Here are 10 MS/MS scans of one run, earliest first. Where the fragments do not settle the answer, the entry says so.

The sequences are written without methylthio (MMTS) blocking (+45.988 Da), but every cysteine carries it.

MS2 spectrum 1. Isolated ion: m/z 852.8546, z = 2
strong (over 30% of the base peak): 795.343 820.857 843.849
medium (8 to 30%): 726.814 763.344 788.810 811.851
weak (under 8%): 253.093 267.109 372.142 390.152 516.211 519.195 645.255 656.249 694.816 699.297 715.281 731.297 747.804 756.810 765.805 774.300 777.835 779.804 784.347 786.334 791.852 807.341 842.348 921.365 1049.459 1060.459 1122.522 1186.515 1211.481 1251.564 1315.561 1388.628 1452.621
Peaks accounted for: 645.255 [y5], 774.300 [y6 +E], 921.365 [y7 +F], 1049.459 [y8 +K], 1186.515 [y9 +H], 1315.561 [y10 +E], 1452.621 [y11 +H], 726.814 [y11²⁺], 795.343 [y12²⁺ +H], 253.093 [b2 +DH], 390.152 [b3 +H], 519.195 [b4 +E], 656.249 [b5 +H], 784.347 [b6 +K], 1060.459 [b8 +FE], 1211.481 [b9 +E(+21.98)], 715.281 [b11²⁺ +AM(+15.99)], 779.804 [b12²⁺ +E], 1122.522 [y9-CH4SO], 1251.564 [y10-CH4SO], 1388.628 [y11-CH4SO], 694.816 [y11-CH4SO²⁺], 763.344 [y12-CH4SO²⁺], 786.334 [y12-H2O²⁺], 372.142 [b3-H2O], 820.857 [precursor-CH4SO²⁺], 843.849 [precursor-H2O²⁺], 267.109 [int HE]
Proposed sequence: DHHEHKFEEAM(+15.99)EK with a sodium ion in place of a proton (+21.982 Da) (unlocalised), probable

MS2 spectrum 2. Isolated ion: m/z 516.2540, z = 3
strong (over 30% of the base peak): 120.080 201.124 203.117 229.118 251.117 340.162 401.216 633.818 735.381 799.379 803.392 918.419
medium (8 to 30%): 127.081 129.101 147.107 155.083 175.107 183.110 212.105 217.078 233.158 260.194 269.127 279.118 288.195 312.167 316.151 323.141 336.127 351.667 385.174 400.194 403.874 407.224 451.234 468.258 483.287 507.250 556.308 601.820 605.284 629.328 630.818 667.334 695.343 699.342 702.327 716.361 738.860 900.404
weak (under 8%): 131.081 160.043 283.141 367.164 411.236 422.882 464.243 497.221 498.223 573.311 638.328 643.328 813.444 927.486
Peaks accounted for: 702.327 [y6], 351.667 [y6²⁺], 799.379 [y7 +P], 400.194 [y7²⁺], 464.243 [y8²⁺ +K], 403.874 [y11³⁺ +PNA], 633.818 [y12²⁺ +G], 422.882 [y12³⁺], 699.342 [y13²⁺ +M], 279.118 [b2 +FM], 638.328 [y6-CH4SO], 735.381 [y7-CH4SO], 601.820 [y12-CH4SO²⁺], 269.127 [int GPN], 283.141 [int PNA], 340.162 [int GPNA], 411.236 [int PNAK], 120.080 [imm F]
Proposed sequence: FMGPNAKPPPEM(+15.99)GR picked at isotope +2, uncertain or FMGPNAKPPP(+15.99)EMGR picked at isotope +2, outside chance
Positional isomers that this scan does not fully resolve.

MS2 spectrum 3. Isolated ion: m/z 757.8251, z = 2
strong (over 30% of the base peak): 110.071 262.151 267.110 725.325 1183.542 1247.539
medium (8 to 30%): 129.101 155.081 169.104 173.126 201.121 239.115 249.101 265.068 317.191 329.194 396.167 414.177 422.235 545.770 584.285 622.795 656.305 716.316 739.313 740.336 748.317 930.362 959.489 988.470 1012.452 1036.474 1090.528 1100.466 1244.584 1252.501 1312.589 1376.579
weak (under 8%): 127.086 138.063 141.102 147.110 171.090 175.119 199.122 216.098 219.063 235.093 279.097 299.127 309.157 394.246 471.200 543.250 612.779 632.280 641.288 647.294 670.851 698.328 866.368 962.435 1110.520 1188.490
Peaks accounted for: 175.119 [y1 +R], 262.151 [y2 +S], 930.362 [y7], 1100.466 [y9 +GL], 1247.539 [y10 +F], 1376.579 [y11 +E], 267.110 [b2 +HE], 414.177 [b3 +F], 471.200 [b4 +G], 584.285 [b5 +L], 698.328 [b6 +N], 1252.501 [b10], 866.368 [y7-CH4SO], 1036.474 [y9-CH4SO], 1183.542 [y10-CH4SO], 1312.589 [y11-CH4SO], 249.101 [b2-H2O], 396.167 [b3-H2O], 1188.490 [b10-CH4SO], 239.115 [a2], 725.325 [precursor-CH4SO²⁺], 748.317 [precursor-H2O²⁺], 110.071 [imm H]
Proposed sequence: HEFGLNEYM(+15.99)DSR picked at isotope +1, secure
Chemical formula: C64H92N18O23S | Cleavages seen: 8 of 11

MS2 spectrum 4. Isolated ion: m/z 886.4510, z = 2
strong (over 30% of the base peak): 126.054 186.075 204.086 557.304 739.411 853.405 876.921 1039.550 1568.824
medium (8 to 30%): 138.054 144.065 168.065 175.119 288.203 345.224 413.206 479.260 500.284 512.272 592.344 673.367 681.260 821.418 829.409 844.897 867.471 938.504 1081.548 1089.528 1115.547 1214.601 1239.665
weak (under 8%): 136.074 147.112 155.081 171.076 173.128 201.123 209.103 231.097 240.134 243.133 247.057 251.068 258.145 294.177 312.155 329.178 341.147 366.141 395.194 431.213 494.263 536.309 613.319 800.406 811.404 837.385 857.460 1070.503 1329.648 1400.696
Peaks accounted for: 175.119 [y1 +R], 288.203 [y2 +L], 345.224 [y3 +G], 1115.547 [y10], 1329.648 [y12 +DV], 1400.696 [y13 +A], 829.409 [y16²⁺ +GSL], 258.145 [b3 +IGS], 1214.601 [b12], 240.134 [b3-H2O], 1081.548 [b11-H2O]
Proposed sequence: IGSLADVNNSKDPDGLR picked at isotope +1, secure
Chemical formula: C73H123N23O28 | Cleavages seen: 9 of 16

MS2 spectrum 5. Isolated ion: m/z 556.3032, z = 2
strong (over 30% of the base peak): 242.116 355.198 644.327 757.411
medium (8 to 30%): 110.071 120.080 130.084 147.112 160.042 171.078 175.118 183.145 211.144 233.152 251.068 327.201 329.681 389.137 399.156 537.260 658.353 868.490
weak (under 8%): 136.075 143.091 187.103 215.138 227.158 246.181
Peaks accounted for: 147.112 [y1 +K], 246.181 [y2 +V], 644.327 [y6], 757.411 [y7 +I], 171.078 [b2 +(+26.02)-SG], 242.116 [b3 +A], 355.198 [b4 +L], 130.084 [y1-NH3], 327.201 [a4], 211.144 [int IP]
Proposed sequence: (+26.02)-SGALIPDGEVK, probable
Cleavages seen: 6 of 10

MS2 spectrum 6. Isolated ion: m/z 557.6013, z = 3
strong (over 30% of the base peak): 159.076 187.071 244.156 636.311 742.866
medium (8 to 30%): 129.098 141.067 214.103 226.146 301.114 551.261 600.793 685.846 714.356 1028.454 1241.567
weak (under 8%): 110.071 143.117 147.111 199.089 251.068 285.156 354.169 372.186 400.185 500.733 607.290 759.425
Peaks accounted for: 147.111 [y1 +K], 551.261 [y9²⁺], 600.793 [y10²⁺ +V], 636.311 [y11²⁺ +A], 685.846 [y12²⁺ +V], 714.356 [y13²⁺ +G], 742.866 [y14²⁺ +G], 187.071 [b2 +DA], 301.114 [b4 +GG], 400.185 [b5 +V], 159.076 [a2], 372.186 [a5], 285.156 [int AGGV], 110.071 [imm H]
Proposed sequence: DAGGVAVGFRPNCHPK, probable
Chemical formula: C71H111N23O20S2 | Cleavages seen: 7 of 15

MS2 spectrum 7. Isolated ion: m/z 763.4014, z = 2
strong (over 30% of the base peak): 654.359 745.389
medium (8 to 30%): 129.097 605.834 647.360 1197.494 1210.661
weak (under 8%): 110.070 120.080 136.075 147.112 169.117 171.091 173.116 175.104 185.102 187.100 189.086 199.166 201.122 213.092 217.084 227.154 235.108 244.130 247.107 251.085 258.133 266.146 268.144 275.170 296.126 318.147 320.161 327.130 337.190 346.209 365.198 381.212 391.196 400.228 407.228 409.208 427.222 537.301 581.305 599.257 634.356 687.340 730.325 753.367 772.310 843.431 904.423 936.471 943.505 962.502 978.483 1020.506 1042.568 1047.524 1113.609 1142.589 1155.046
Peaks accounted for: 147.112 [y1 +K], 275.170 [y2 +Q], 346.209 [y3 +A], 943.505 [y8], 1042.568 [y9 +V], 1113.609 [y10 +A], 1210.661 [y11 +P], 605.834 [y11²⁺], 654.359 [y12²⁺ +P], 217.084 [b2 +TD], 936.471 [b9], 296.126 [b3-H2O], 189.086 [a2], 110.070 [imm H], 120.080 [imm F]
Proposed sequence: TDPPAVFAHEIAQK picked at isotope +2, secure
Chemical formula: C69H106N18O21 | Cleavages seen: 9 of 13

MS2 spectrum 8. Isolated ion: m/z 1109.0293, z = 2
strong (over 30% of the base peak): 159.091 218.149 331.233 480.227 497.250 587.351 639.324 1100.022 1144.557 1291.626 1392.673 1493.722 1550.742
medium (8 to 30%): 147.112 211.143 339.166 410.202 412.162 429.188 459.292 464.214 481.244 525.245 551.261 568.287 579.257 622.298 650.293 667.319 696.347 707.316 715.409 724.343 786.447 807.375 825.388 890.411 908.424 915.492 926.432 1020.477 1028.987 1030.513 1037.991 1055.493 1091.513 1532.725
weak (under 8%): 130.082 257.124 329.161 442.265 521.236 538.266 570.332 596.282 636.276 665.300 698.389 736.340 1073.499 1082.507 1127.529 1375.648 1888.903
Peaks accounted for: 147.112 [y1 +K], 218.149 [y2 +A], 331.233 [y3 +L], 459.292 [y4 +Q], 587.351 [y5 +Q], 715.409 [y6 +Q], 786.447 [y7 +A], 915.492 [y8 +E], 1030.513 [y9 +D], 1144.557 [y10 +N], 1291.626 [y11 +F], 1392.673 [y12 +T], 1493.722 [y13 +T], 1550.742 [y14 +G], 1888.903 [y17 +D(-18.01)QL], 1037.991 [y18²⁺ +W], 329.161 [b3 +AAW], 667.319 [b6 +D(-18.01)QL], 724.343 [b7 +G], 825.388 [b8 +T], 926.432 [b9 +T], 1073.499 [b10 +F], 442.265 [y4-NH3], 698.389 [y6-NH3], 1127.529 [y10-NH3], 1375.648 [y12-NH3], 1532.725 [y14-H2O], 1028.987 [y18-H2O²⁺], 650.293 [b6-NH3], 707.316 [b7-NH3], 807.375 [b8-H2O], 908.424 [b9-H2O], 1055.493 [b10-H2O], 639.324 [a6], 696.347 [a7], 1100.022 [precursor-H2O²⁺], 257.124 [int QQ], 339.166 [int D(-18.01)QL], 412.162 [int WD(-18.01)Q], 464.214 [int TTFN], 525.245 [int WD(-18.01)QL], 159.091 [imm W]
Proposed sequence: AAWD(-18.01)QLGTTFNDEAQQQLAK, probable
Chemical formula: C97H145N27O33 | Cleavages seen: 16 of 19

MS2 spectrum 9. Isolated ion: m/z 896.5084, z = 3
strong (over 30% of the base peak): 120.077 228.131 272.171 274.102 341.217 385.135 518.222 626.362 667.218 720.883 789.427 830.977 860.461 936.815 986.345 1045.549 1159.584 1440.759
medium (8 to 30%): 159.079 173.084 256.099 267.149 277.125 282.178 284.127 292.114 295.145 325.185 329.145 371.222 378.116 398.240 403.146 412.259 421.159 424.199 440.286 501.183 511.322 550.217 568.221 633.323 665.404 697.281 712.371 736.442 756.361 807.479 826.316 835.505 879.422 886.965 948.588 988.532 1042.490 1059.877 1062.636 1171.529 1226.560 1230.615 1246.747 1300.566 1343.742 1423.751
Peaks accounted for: 272.171 [y2 +PR], 626.362 [y6], 789.427 [y7 +Y], 860.461 [y8 +A], 988.532 [y9 +Q], 1045.549 [y10 +G], 1159.584 [y11 +N], 1230.615 [y12 +A], 1440.759 [y14 +PL], 720.883 [y14²⁺], 228.131 [b2 +LN], 341.217 [b3 +I], 440.286 [b4 +V], 511.322 [b5 +A], 835.505 [b8 +PVQ], 948.588 [b9 +I], 1062.636 [b11 +GG], 1246.747 [b13 +LA], 1423.751 [y14-NH3], 712.371 [y14-NH3²⁺], 325.185 [int PVQ], 398.240 [int NIVA]
Proposed sequence: LNIVAPVQIGGLAPLANGQAYPSAVPR picked at isotope +1, secure
Chemical formula: C122H200N34O34 | Cleavages seen: 16 of 26

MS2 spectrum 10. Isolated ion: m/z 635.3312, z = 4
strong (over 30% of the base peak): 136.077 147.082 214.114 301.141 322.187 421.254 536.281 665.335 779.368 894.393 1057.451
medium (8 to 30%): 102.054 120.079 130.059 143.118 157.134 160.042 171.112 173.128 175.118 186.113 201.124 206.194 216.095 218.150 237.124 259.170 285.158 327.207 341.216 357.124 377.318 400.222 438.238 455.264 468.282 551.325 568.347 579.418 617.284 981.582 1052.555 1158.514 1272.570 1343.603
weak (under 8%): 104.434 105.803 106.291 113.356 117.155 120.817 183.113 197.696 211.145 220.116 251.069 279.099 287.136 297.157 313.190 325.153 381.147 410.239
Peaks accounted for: 175.118 [y1 +R], 322.187 [y2 +F], 421.254 [y3 +V], 536.281 [y4 +D], 665.335 [y5 +E], 779.368 [y6 +N], 894.393 [y7 +D], 1057.451 [y8 +Y], 1158.514 [y9 +T], 1272.570 [y10 +N], 1343.603 [y11 +A], 171.112 [b2 +LG], 285.158 [b3 +N], 455.264 [b5 +GL], 568.347 [b6 +L], 981.582 [b10], 325.153 [b4-NH3], 438.238 [b5-NH3], 551.325 [b6-NH3], 143.118 [a2], 173.128 [int LS-CO], 183.113 [int LS-H2O], 201.124 [int LS], 279.099 [int YD], 287.136 [int ANT], 400.222 [int SVNV], 102.054 [imm E], 120.079 [imm F], 136.077 [imm Y]
Proposed sequence: LGNGLLLSVNVLANTYDNEDVFR picked at isotope +2, probable
Chemical formula: C112H178N30O37 | Cleavages seen: 16 of 22

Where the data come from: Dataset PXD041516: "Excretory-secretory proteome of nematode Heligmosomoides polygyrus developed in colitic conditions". In terms of species, the sample is from Heligmosomoides polygyrus bakeri. Recorded for this sample: material: excretory-secretory products; time: L4 stage (6 days post infection). The protein sample was treated with trypsin for digestion. Acquisition was done on LTQ Orbitrap Elite.